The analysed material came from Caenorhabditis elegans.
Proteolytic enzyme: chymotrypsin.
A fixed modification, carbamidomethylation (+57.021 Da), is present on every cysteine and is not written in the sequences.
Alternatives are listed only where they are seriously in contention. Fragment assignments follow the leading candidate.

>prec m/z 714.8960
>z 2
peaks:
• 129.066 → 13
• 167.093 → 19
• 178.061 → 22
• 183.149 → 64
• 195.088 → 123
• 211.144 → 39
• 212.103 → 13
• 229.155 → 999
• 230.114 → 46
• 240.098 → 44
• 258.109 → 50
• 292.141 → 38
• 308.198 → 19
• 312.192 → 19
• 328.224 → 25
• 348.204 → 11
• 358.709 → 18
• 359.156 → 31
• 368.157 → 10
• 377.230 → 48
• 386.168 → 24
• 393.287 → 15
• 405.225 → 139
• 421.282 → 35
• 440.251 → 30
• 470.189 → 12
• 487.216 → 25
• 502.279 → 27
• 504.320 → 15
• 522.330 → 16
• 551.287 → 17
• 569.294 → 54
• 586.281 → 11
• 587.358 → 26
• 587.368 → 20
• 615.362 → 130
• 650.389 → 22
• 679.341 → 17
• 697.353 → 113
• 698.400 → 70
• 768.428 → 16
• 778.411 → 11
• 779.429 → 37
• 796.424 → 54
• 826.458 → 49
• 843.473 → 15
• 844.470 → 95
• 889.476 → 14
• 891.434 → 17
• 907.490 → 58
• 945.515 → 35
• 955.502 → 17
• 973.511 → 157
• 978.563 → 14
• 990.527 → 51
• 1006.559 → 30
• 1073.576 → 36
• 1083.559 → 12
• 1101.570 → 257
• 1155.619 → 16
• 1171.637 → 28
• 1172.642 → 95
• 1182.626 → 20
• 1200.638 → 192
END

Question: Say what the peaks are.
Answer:
229.155  y2 +PL
328.224  y3 +V
195.088  b2 +GH
292.141  b3 +P
405.225  b4 +L
502.279  b5 +P
615.362  b6 +I
358.709  b7^2 +T
844.470  b8 +Q
973.511  b9 +E
1101.570  b10 +Q
551.287  b10^2
1200.638  b11 +V
211.144  y2-H2O
796.424  y7-H2O
1006.559  y9-H2O
698.400  b7-H2O
826.458  b8-H2O
955.502  b9-H2O
1083.559  b10-H2O
1182.626  b11-H2O
167.093  a2
377.230  a4
587.368  a6
945.515  a9
1073.576  a10
1172.642  a11
212.103  internal TQ-H2O
230.114  internal TQ
240.098  internal QE-H2O
258.109  internal QE
308.198  internal PLP
312.192  internal PIT
348.204  internal HPL
359.156  internal TQE
368.157  internal QEQ-H2O
386.168  internal QEQ
421.282  internal PLPI
440.251  internal PITQ
487.216  internal TQEQ
522.330  internal PLPIT
569.294  internal PITQE
650.389  internal PLPITQ
697.353  internal PITQEQ

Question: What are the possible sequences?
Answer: GHPLPITQEQVPL
Probability: 0.99
Alternatives: -

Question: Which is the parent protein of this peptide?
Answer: Propionyl-CoA carboxylase alpha chain, mitochondrial (pcca-1, Q19842), residues 365 to 377.

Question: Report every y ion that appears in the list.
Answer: y2 and y3.